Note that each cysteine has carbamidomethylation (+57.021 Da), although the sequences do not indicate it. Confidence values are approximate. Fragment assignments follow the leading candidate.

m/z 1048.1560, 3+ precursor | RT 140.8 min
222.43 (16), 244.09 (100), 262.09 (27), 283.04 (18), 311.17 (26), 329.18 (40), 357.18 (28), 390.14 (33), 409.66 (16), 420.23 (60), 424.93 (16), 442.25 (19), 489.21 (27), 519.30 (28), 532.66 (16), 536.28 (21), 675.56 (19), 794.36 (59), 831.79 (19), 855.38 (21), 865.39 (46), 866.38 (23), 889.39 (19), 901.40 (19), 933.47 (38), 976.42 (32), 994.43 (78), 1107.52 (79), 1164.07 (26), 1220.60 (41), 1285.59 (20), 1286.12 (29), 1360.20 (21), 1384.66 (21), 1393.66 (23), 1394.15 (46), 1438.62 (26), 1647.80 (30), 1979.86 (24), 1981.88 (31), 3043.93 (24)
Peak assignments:
m/z 420.23: y3 +CLK
m/z 519.30: y4 +V
m/z 794.36: y6 +CD
m/z 865.39: y7 +A
m/z 994.43: y8 +E
m/z 1107.52: y9 +I
m/z 1220.60: y10 +I
m/z 1647.80: y14
m/z 1164.07: y21++
m/z 1393.66: y25++
m/z 244.09: b3 +GAD
m/z 357.18: b4 +I
m/z 976.42: y8-H2O
m/z 489.21: y8-NH3++
m/z 933.47: y16-H2O++
m/z 1384.66: y25-H2O++
m/z 889.39: b18-NH3++
m/z 329.18: a4
m/z 1394.15: y25++ isotope
Proposed peptide: GADISEENSEGGLHVDLAQIIEACDVCLK - probable, 90%
PTMs: only the fixed ones
Formula: C130H212N36O50S2
Calculated monoisotopic mass: 3141.4594 Da
Share of listed intensity explained: 63%
Order taken from the database: G1-D3, S5-N8, S9-V15, D16-Q19, C24-D25, C27-K29

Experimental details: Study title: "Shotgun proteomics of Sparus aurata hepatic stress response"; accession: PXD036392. The sample is from Sparus aurata. Protein cleavage by trypsin. The instrument used was Q Exactive.